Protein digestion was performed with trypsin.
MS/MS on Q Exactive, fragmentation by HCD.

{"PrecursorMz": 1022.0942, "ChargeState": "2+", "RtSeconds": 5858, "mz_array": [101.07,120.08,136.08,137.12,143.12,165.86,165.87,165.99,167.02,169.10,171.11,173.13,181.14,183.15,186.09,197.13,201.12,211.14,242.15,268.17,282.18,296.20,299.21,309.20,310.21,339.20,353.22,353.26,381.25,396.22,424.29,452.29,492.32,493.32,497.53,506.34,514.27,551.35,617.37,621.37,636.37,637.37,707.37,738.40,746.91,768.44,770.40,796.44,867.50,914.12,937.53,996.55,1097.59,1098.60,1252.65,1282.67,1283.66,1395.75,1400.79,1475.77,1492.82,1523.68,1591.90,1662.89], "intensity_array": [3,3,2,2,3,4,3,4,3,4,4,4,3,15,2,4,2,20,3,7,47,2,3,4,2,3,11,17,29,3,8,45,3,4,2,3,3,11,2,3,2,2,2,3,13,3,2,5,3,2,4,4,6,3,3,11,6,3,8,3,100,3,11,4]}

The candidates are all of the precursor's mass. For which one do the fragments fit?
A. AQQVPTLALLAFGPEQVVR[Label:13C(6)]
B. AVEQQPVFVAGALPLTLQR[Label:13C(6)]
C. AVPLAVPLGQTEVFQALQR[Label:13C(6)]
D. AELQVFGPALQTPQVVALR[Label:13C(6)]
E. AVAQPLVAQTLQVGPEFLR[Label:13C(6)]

C, which is AVPLAVPLGQTEVFQALQR[Label:13C(6)].

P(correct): 0.99
Labelled peaks:
y1+ 181.14
y2+ 309.20
y4+ 493.32
y5+ 621.37
y6+ 768.44
y7+ 867.50
y8+ 996.55
y9+ 1097.59
y11+ 1282.67
y12+ 1395.75
y13+ 1492.82
y13++ 746.91
y14+ 1591.90
y14++ 796.44
b2+ 171.11
b3+ 268.17
b4+ 381.25
b5+ 452.29
b6+ 551.35
y13-NH3+ 1475.77
y13-NH3++ 738.40
a2+ 143.12
a4+ 353.26
a5+ 424.29
internal PL-CO 183.15
internal GQ 186.09
internal VP 197.13
internal PL 211.14
internal LQ 242.15
internal PLA 282.18
internal VPL 310.21
internal PLGQ 396.22
immonium Q 101.07
immonium F 120.08